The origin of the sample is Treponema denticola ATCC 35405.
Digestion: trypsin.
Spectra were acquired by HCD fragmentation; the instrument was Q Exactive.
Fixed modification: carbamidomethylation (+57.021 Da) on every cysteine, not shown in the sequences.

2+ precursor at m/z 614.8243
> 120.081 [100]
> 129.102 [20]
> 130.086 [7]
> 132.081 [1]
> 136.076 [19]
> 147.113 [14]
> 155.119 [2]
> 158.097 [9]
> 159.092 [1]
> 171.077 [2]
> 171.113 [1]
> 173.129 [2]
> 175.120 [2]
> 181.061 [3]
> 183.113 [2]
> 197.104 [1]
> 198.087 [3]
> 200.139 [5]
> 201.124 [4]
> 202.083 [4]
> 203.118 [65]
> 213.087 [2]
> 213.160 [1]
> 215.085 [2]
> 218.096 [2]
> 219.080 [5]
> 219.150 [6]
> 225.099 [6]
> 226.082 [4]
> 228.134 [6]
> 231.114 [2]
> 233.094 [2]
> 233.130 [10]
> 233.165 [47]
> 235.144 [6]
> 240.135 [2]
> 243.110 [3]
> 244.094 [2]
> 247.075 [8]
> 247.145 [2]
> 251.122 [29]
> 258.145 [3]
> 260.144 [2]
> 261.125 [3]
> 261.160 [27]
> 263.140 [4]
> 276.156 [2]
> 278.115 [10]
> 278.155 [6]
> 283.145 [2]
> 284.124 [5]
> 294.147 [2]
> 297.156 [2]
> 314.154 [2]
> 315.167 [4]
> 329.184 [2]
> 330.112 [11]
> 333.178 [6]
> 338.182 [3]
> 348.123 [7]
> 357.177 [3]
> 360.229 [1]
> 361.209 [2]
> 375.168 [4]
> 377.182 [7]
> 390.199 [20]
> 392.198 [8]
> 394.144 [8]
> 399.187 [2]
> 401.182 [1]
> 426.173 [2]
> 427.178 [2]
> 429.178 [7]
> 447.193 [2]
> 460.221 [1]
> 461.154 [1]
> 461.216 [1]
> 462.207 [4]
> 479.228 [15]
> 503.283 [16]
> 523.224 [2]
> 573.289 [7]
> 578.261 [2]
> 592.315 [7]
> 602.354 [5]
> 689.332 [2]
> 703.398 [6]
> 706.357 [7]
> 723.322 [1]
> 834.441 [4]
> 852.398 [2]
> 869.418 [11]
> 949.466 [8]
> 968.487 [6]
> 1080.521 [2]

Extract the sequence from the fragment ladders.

The uncharged mass of the precursor at m/z 614.8243 (2+) is 1227.634 Da.

Starting from water plus a proton (19.018), the y series reads from the C-terminus:
y1 147.113: +128.095 = K
y2 278.155: +131.042 = M
y3 392.198: +114.043 = N
y4 479.228: +87.030 = S
y5 592.315: +113.087 = L/I
y6 706.357: +114.042 = N
y7 869.418: +163.061 = Y
y8 968.487: +99.069 = V
The whole peptide (MH+) lies 260.15 above the last y ion, matching maybe F + L/I; order not shown

Reading from the N-terminal end, the b series starts at a proton (1.007):
b2 261.160: +260.153 = maybe F + L/I; order not shown
b3 360.229: +99.069 = V

What the steps support is <260.153>VYNLSNMK; they leave the rest open. Read L as L or I.

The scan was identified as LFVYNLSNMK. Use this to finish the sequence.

260.153: LF, 260.152 by calculation
Whole peptide: calculated 1227.632 Da, measured 1227.634.

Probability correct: 99%
Fragment matches:
* 120.081 = imm F
* 233.165 = a2
* 261.160 = b2
* 129.102 = y1-H2O
* 136.076 = imm Y
* 479.228 = y4
* 147.113 = y1
* 869.418 = y7
* 278.115 = int YN
* 392.198 = y3
* 130.086 = y1-NH3
* 377.182 = int VYN
* 706.357 = y6
* 592.315 = y5
* 235.144 = int VY-CO
* 968.487 = y8
* 219.150 = int FV-CO
* 228.134 = int NL
* 278.155 = y2
* 200.139 = int NL-CO
* 375.168 = y3-NH3
* 263.140 = int VY
* 202.083 = int SN
* 315.167 = int NLS
* 201.124 = int LS
* 462.207 = y4-NH3
* 261.125 = y2-NH3
* 183.113 = int LS-H2O
* 173.129 = int LS-CO
* 297.156 = int NLS-H2O
* 260.144 = y2-H2O
* 852.398 = y7-NH3
* 689.332 = y6-NH3
* 247.145 = int FV
* 360.229 = b3
* 461.216 = y4-H2O